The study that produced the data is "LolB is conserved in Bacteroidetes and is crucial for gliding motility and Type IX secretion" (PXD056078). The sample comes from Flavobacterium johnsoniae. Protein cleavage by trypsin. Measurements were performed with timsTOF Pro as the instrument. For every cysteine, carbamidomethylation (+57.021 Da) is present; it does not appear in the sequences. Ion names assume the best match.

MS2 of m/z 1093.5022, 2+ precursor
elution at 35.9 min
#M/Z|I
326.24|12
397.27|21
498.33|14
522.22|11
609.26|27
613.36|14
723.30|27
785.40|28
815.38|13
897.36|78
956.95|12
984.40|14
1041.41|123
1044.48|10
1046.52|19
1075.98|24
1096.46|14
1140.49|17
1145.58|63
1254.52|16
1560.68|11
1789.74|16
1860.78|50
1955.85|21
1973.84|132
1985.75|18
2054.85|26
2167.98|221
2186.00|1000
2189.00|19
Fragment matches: 522.22 y4+ | 609.26 y5+ +S | 723.30 y6+ +N | 897.36 y8+ +SS | 984.40 y9+ +S | 1041.41 y10+ +G | 1140.49 y11+ +V | 1254.52 y12+ +N | 1789.74 y17+ | 1860.78 y18+ +A | 1973.84 y19+ +L | 326.24 b3+ +VIL | 498.33 b5+ +AT | 613.36 b6+ +D | 785.40 b8+ +GD | 1046.52 b10+ +FN | 1145.58 b11+ +V | 1955.85 y19-H2O+ | 2186.00 prec+
Possible identities:
1. VILATDGDFNVGSSSNSDMEK: near certain
Mods: none; Monoisotopic mass: 2184.9845 Da; Error: +2.4 ppm; Intensity explained: 81%; Bonds covered: 14 of 20; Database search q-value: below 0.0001